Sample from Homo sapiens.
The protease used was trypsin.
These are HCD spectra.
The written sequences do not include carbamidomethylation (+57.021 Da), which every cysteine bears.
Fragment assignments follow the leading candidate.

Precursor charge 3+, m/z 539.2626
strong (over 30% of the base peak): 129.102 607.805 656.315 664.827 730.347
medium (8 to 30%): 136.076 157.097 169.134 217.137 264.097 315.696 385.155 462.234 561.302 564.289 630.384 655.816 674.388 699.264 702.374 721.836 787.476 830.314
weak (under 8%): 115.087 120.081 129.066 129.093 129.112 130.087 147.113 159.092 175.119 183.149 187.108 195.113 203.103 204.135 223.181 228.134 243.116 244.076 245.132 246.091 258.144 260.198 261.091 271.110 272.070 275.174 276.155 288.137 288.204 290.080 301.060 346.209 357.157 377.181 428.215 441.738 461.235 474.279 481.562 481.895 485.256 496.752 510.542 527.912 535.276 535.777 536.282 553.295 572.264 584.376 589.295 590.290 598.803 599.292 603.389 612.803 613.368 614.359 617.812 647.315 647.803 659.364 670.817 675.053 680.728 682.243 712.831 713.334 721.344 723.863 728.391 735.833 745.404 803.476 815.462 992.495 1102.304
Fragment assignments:
175.12: y1
288.20: y2
630.38: y4
315.70: y4 2+
745.40: y5
441.74: y6 2+
485.26: y7 2+
535.78: y8 2+
564.29: y9 2+
607.81: y10 2+
664.83: y11 2+
730.35: y12 2+
157.10: b1
288.14: b2
721.34: b12 2+
728.39: y5-NH3
598.80: y10-H2O 2+
599.29: y10-NH3 2+
655.82: y11-H2O 2+
656.32: y11-NH3 2+
721.84: y12-NH3 2+
385.16: b3-NH3
129.10: a1
246.09: int(MN)
159.09: W immonium
536.28: y8 2+ M+1
First choice: [+43.0058]-LMNSGTSHDWRLR
Conf.: confident
Mods: carbamylation on the N-terminus | Theoretical neutral mass: 1614.7685 Da | Intensity explained: 62% | Cleavages seen: 11 of 12 | Protein match: Transcription initiation factor TFIID subunit 2 (TAF2, Q6P1X5) | Protein positions: 956-968 | Protein's organism: Homo sapiens | Neutral mass: 1614.766 Da | Residues whose order the peaks leave open: W10-R11
Probably mixed in: ECIIVWEK/2 at m/z 538.77, with y1 147.11, y2 276.16, b2 290.08, y3 462.23, y4 561.30, y5 674.39, y6 787.48